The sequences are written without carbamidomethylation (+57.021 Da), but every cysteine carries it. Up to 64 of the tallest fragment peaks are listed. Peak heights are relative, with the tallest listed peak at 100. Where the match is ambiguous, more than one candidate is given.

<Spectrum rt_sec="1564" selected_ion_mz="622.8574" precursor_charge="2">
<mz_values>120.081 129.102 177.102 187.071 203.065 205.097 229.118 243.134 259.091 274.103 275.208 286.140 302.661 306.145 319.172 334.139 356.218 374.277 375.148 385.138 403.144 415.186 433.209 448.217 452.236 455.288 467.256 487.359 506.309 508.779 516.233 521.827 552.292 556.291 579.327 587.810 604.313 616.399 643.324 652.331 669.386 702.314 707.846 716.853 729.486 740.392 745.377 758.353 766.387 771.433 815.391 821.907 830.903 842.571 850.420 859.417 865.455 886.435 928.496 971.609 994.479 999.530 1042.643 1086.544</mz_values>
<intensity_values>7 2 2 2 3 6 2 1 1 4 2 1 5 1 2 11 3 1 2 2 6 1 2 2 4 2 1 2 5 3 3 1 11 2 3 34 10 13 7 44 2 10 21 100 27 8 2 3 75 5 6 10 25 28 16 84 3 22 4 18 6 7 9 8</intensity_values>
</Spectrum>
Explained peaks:
- 842.57: y7
- 729.49: y6
- 971.61: y8
- 616.40: y5
- 1042.64: y9
- 403.14: b4
- 274.10: b3
- 516.23: b5
- 758.35: b7
- 203.07: b2
- 275.21: y2
- 487.36: y4
- 129.10: y1-H2O
- 375.15: a4
- 385.14: b4-H2O
- 374.28: y3
- 521.83: y9++
Potential peptides:
1) SDAEILEIVKK (confidence 0.99)
Modifications: none | Chemical formula: C55H97N13O19 | Calculated mass: 1243.7024 Da | Precursor mass error: -1.7 ppm | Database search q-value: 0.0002 | From protein: S-adenosylmethionine synthase (PPAR00522_LOCUS7771, A0A7S0YBR9)

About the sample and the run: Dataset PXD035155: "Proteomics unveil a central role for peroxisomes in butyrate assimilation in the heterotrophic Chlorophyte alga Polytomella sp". Sample: Polytomella sp. SAG 198.80. Sample details: strain: SAG 198.80; material: cells; medium: HBP medium with butyrate (1 gC/L); time: exponential growth phase. Cleaved with trypsin. Instrument = Q Exactive HF.